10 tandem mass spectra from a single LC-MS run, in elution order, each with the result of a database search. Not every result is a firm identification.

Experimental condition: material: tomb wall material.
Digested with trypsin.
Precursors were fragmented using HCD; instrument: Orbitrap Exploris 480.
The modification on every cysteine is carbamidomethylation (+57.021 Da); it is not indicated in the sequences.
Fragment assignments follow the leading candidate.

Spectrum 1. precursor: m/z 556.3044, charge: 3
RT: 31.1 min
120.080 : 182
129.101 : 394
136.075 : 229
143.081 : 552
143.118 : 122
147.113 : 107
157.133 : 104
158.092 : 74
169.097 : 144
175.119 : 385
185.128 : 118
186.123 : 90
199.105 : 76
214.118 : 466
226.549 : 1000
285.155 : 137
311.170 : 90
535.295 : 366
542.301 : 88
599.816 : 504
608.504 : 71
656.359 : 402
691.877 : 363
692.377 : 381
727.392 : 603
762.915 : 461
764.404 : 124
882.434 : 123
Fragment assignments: 727.39: y15++; 143.08: b2+; 599.82: y12++; 214.12: b3+; 762.92: y16++; 175.12: y1+; 692.38: y14++ M+1; 535.30: y11++; 691.88: y14++; 285.16: b4+; 185.13: int(AL); 157.13: int(AL-CO); 186.12: a3+; 542.30: y6+; 158.09: y1-NH3+
Possible peptides:
* AAAAALEGISRNPGAAAR: 90%
Theoretical neutral mass: 1665.8911 Da
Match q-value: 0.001
Observed mass: 1665.891 Da

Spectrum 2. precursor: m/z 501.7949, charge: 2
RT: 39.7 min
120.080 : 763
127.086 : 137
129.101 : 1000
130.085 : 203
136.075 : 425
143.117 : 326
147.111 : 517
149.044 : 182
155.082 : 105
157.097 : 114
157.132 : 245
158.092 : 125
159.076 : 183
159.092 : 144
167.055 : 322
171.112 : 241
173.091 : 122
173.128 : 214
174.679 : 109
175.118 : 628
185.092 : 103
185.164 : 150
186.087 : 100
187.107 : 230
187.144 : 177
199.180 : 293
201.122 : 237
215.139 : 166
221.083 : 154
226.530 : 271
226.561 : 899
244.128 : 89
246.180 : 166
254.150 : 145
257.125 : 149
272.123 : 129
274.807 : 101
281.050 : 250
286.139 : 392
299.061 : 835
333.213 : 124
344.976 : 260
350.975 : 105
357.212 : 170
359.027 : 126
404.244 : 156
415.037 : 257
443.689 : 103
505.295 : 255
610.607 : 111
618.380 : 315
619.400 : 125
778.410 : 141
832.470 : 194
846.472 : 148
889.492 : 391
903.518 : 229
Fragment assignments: 129.10: y1-H2O+; 147.11: y1+; 286.14: b3+; 889.49: y9+; 143.12: a2+; 171.11: b2+; 130.09: y1-NH3+; 832.47: y8+; 246.18: y2+; 404.24: y4+; 333.21: y3+
Possible peptides:
* LGDTIVASVK: 95%
Theoretical neutral mass: 1001.5757 Da
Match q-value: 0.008
Observed mass: 1001.575 Da

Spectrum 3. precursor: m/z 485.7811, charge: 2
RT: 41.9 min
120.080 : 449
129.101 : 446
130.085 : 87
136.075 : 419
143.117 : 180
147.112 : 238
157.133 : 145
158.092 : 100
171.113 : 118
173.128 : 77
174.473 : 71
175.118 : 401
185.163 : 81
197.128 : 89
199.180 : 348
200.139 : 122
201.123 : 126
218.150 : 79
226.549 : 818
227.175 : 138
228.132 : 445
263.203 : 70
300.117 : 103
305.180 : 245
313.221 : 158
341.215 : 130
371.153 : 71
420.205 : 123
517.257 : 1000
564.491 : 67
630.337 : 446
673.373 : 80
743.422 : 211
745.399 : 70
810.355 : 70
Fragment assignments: 517.26: y5+; 129.10: y1-H2O+; 630.34: y6+; 228.13: b3+; 199.18: int(II-CO); 305.18: y3+; 147.11: y1+; 743.42: y7+; 143.12: int(GI-CO); 313.22: a4+; 227.18: int(II); 341.22: b4+; 201.12: y2-NH3+; 420.21: y4+; 200.14: a3+; 171.11: int(GI); 300.12: int(PDS); 130.09: y1-NH3+; 218.15: y2+; 371.15: int(PDSA)
Possible peptides:
* GGIIIPDSAK: 99%
Theoretical neutral mass: 969.5495 Da
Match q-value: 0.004
Observed mass: 969.548 Da

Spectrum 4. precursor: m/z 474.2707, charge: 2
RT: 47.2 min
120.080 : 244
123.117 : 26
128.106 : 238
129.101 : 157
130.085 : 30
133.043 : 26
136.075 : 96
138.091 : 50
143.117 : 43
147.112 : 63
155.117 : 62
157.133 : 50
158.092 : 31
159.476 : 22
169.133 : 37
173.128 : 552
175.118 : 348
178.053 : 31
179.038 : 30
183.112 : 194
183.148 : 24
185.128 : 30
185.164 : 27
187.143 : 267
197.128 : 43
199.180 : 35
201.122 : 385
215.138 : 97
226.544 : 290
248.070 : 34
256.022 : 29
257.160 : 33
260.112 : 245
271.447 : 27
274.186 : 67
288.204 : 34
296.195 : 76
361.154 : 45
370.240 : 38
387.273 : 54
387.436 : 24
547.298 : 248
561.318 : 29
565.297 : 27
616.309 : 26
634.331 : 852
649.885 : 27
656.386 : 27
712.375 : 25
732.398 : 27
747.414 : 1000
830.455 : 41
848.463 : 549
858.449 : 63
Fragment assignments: 747.41: y6+; 634.33: y5+; 173.13: a2+; 848.46: y7+; 201.12: b2+; 175.12: y1+; 187.14: int(TL-CO); 547.30: y4+; 183.11: b2-H2O+; 215.14: int(TL); 296.20: b3-H2O+; 274.19: y2+; 387.27: y3+; 361.15: int(LSC); 197.13: int(TL-H2O); 830.46: y7-H2O+; 370.24: y3-NH3+; 248.07: int(SC); 257.16: y2-NH3+; 158.09: y1-NH3+; 133.04: Imm-C(cam)
Possible peptides:
* VTLSCLVR: 99%
Theoretical neutral mass: 946.5270 Da
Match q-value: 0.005
Observed mass: 946.527 Da

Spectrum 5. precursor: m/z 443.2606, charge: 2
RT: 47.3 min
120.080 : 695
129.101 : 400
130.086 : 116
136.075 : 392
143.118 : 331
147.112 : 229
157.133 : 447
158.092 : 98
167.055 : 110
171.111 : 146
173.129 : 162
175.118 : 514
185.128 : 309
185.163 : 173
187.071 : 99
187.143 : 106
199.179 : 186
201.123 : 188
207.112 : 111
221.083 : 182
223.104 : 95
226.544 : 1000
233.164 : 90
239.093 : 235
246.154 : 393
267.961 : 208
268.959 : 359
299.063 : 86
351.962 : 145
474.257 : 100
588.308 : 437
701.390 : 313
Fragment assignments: nothing assigned
Possible peptides: unidentified
Observed mass: 884.507 Da

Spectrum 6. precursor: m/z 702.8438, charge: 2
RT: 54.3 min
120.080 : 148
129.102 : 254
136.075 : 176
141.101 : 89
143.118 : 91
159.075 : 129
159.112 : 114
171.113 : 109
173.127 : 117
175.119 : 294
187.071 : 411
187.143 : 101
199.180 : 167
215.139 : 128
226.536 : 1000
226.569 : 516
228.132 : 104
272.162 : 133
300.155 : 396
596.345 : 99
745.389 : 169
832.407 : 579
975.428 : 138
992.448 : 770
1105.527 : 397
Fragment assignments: 992.45: y8+; 832.41: y7+; 187.07: b2+; 1105.53: y9+; 300.16: b3+; 175.12: y1+; 745.39: y6+; 975.43: y8-NH3+; 272.16: a3+; 159.08: a2+
Possible peptides:
* GEILCSNDDLIR: 98%
Theoretical neutral mass: 1403.6715 Da
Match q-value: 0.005
Observed mass: 1403.673 Da

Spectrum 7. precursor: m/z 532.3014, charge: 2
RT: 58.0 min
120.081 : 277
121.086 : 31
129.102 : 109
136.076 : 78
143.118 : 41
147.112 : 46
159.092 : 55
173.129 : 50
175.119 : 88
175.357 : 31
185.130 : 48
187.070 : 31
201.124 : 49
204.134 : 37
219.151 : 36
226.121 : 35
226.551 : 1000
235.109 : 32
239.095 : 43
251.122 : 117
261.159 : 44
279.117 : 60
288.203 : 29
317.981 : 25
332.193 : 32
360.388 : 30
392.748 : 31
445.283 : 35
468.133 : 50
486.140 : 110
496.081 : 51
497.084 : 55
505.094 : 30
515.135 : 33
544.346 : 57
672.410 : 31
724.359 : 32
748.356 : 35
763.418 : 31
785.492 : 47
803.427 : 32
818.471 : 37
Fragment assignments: 120.08: Imm-F; 251.12: a2+; 129.10: y1-H2O+; 279.12: b2+; 544.35: y5+; 785.49: y7+; 147.11: y1+; 204.13: y2+; 445.28: y4+; 332.19: y3+; 121.09: Imm-F M+1; 672.41: y6+
Possible peptides:
* MFIQVIQGK: 98%
Theoretical neutral mass: 1062.5896 Da
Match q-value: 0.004
Observed mass: 1062.588 Da

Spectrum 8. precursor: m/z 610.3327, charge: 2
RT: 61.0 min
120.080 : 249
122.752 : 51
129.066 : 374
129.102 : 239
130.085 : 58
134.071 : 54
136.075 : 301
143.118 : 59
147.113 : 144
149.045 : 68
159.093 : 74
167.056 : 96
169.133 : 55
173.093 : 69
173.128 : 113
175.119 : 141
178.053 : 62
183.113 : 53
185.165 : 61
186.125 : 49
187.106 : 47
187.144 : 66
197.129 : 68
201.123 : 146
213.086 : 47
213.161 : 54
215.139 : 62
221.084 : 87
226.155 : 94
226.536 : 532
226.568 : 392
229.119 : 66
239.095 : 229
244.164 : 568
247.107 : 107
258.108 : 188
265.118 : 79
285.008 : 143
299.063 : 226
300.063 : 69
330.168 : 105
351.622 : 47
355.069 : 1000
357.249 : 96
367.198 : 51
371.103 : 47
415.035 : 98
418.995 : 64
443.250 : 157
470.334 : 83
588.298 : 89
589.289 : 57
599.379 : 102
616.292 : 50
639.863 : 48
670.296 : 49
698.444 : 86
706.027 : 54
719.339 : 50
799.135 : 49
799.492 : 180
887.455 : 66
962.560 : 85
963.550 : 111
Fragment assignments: 244.16: y2+; 129.07: b2+; 136.08: Imm-Y; 129.10: y1-H2O+; 258.11: b3+; 799.49: y7+; 443.25: int(TVEL); 147.11: y1+; 330.17: int(TVE); 599.38: y5+; 357.25: y3+; 226.16: y2-H2O+; 698.44: y6+; 962.56: y8+; 470.33: y4+; 130.09: y1-NH3+
Possible peptides:
* GAEYTVELLPK: 99%
Theoretical neutral mass: 1218.6496 Da
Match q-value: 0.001
Observed mass: 1218.651 Da

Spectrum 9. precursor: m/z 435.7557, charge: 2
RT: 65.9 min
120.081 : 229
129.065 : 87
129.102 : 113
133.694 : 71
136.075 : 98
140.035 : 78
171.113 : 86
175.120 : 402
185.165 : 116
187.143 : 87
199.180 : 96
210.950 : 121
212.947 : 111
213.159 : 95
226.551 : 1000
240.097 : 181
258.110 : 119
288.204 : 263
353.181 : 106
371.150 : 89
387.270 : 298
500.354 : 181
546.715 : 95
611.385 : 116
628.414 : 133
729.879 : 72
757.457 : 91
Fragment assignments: 175.12: y1+; 387.27: y3+; 288.20: y2+; 500.35: y4+; 628.41: y5+; 611.39: y5-NH3+; 757.46: y6+; 371.15: b3+
Possible peptides:
* [+42.0106]-AEQLVLR: 98%
Theoretical neutral mass: 869.4971 Da
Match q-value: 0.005
Observed mass: 869.497 Da

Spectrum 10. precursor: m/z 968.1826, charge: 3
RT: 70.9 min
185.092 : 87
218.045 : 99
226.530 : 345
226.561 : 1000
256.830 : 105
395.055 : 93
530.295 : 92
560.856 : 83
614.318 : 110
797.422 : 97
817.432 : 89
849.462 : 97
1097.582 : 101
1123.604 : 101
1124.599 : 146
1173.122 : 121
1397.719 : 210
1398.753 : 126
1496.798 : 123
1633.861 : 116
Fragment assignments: 1397.72: y13+; 1496.80: y14+; 1173.12: y22++; 1633.86: y15+; 614.32: y6+; 1123.60: y21++; 1097.58: y10+; 817.43: y15++
Possible peptides:
* AGTTGGIVTTEAPIHVSNVQLLEGGEPVR: 90%
Theoretical neutral mass: 2901.5196 Da
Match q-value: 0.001
Observed mass: 2901.526 Da